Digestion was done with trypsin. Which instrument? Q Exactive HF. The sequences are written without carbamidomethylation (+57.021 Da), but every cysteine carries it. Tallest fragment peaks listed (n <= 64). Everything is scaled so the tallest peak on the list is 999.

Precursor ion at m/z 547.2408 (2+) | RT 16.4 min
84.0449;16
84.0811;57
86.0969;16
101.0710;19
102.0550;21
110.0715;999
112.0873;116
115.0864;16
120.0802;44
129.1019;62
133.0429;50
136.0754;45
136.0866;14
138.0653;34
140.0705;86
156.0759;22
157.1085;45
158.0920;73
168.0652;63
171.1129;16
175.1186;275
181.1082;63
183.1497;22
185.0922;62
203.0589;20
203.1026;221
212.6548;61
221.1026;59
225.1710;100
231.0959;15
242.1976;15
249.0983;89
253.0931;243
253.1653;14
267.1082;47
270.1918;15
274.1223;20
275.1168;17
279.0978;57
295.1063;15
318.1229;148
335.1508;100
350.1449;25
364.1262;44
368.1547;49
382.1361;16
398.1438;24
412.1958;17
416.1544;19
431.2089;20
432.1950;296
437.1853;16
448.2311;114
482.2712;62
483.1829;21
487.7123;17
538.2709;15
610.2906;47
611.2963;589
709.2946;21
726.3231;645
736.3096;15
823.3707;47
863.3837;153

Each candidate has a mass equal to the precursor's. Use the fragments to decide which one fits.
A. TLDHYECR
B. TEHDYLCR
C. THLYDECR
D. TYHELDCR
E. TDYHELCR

It's B: TEHDYLCR.

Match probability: 99%
Peak identities: y1 (175.1186) | y2 (335.1508) | y3 (448.2311) | y4 (611.2963) | y5 (726.3231) | y6 (863.3837) | y6 2+ (432.1950) | b2 (231.0959) | b3 (368.1547) | b4 (483.1829) | y1-H2O (157.1085) | y1-NH3 (158.0920) | y2-NH3 (318.1229) | y3-NH3 (431.2089) | y5-NH3 (709.2946) | y7-H2O 2+ (487.7123) | b3-H2O (350.1449) | a2 (203.1026) | internal EH-H2O (249.0983) | internal HD (253.0931) | internal EH (267.1082) | internal LC (274.1223) | internal DY (279.0978) | internal EHD-H2O (364.1262) | internal EHD (382.1361) | internal HDY (416.1544) | internal YLC (437.1853) | imm. E-H2O (84.0449) | imm. L/I (86.0969) | imm. E (102.0550) | imm. H (110.0715) | imm. R-NH3 (112.0873) | imm. C(cam) (133.0429) | imm. Y (136.0754)